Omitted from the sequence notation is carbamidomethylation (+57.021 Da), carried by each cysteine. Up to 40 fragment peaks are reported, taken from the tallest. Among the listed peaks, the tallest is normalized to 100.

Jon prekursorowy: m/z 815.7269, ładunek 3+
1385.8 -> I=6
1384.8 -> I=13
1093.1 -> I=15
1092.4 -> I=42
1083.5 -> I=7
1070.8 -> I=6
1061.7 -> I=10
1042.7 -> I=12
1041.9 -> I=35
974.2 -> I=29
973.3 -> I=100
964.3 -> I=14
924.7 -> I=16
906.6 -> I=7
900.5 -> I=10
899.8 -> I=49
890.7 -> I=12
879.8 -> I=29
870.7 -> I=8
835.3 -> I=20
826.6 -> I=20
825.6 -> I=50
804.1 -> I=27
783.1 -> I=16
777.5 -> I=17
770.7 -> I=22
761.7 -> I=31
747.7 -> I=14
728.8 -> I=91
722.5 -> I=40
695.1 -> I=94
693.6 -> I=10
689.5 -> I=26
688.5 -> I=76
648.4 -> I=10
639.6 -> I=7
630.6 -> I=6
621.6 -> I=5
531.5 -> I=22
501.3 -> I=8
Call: VYTHFEEYVTDHVHPMTALR (0.99)
Mods: none
Molecular formula: C111H161N29O32S
Error: +0.2 ppm
Share of listed intensity explained: 83%
Backbone bonds with an ion: 12 of 19
From protein: Citrate synthase (citZ, A0A0H3K8Z0)
Precursor neutral mass: 2444.159 Da
Assignments: 501.3 b4; 531.5 y9²⁺; 630.6 y11-H2O²⁺; 639.6 y11²⁺; 648.4 b5; 688.5 y6; 689.5 y6 isotope; 695.1 y17³⁺; 728.8 y18³⁺; 761.7 b12²⁺; 770.7 y13²⁺; 777.5 b6; 783.1 y19³⁺; 825.6 y7; 826.6 y7 isotope; 835.3 y14²⁺; 870.7 b14-H2O²⁺; 879.8 b14²⁺; 890.7 y15-H2O²⁺; 899.8 y15²⁺; 924.7 y8; 964.3 y16-H2O²⁺; 973.3 y16²⁺; 1041.9 y17²⁺; 1061.7 y9; 1070.8 b18-H2O²⁺; 1092.4 y18²⁺; 1384.8 b11; 1385.8 b11 isotope

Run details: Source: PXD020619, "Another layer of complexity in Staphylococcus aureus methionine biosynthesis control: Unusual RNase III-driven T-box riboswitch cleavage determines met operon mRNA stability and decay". The sample under study is from Staphylococcus aureus subsp. aureus str. Newman. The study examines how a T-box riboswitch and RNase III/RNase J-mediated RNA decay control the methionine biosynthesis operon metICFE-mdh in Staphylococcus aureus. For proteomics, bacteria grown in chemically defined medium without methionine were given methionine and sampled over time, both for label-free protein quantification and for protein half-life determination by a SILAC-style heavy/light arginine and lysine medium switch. The sample: strain: Newman; material: cells; medium: chemically defined medium without methionine; treatment: methionine addition after methionine deprivation; dose: 10 mM methionine. Peptides were generated by digestion with trypsin. Low-resolution MS/MS; allow 0.5 m/z on fragment masses.